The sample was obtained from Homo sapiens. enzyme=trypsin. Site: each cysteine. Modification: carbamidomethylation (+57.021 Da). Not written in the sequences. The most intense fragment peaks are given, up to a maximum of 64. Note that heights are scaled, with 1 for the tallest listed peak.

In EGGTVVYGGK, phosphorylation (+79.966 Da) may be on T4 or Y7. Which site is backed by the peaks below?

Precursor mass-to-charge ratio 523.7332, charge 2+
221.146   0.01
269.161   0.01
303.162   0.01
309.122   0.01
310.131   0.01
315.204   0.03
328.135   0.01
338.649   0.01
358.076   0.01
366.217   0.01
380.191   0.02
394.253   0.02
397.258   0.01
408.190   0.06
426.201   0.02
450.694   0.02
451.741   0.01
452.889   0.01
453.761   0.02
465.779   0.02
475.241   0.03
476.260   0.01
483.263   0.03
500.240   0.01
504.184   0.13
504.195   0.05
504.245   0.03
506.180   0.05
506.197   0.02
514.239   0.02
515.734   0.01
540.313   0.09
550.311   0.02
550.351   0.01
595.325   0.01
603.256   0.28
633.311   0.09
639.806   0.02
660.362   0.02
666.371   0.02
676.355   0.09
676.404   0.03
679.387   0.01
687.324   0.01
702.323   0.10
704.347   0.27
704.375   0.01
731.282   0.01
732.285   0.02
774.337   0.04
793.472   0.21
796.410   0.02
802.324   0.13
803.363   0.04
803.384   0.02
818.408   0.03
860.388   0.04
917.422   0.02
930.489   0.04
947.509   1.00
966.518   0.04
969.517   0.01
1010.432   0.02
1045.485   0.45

The residue carrying it is Y7: EGGTVVY(ph)GGK. y4 at 504.184, y5 at 603.256 and y6 at 702.323: consistent with Y7, not with T4.

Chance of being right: 99%
Explained peaks: 426.201 [b5-H2O], 450.694 [y9-NH3^2], 504.184 [y4], 603.256 [y5], 702.323 [y6], 803.363 [y7], 860.388 [y8], 917.422 [y9]